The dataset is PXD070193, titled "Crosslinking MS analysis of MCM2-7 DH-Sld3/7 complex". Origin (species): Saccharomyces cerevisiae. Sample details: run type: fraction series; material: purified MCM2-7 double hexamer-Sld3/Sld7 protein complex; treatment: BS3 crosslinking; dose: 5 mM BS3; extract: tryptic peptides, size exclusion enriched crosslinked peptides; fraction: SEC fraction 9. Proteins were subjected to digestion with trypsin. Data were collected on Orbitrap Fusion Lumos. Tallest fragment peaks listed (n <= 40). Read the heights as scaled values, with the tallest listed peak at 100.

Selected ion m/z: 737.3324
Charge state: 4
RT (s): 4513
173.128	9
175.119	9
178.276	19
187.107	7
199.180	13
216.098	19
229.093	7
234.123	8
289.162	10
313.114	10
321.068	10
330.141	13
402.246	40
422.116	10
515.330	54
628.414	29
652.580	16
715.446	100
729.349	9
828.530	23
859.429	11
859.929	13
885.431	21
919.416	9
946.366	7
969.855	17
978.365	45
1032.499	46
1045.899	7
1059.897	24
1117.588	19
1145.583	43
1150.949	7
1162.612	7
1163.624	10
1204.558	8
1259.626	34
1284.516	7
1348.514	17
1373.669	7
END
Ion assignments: y1 +R (175.12); y2 +N (289.16); y3 +L (402.25); y4 +I (515.33); y5 +L (628.41); y6 +S (715.45); y7 +L (828.53); b2 +C(+57.02)C(+57.02) (321.07); b3 +T (422.12); b15^2 (978.37); b15^3 (652.58); b16^2 +Y (1059.90); b15-17^2 (969.86); b18-18^2 (1150.95)
Putative peptide: C(+57.02)C(+57.02)TK(+58.01)PESERM(+15.99)PC(+57.02)TEDYLSLILNR
Confidence in the match: 30%
Neutral mass: 2945.300 Da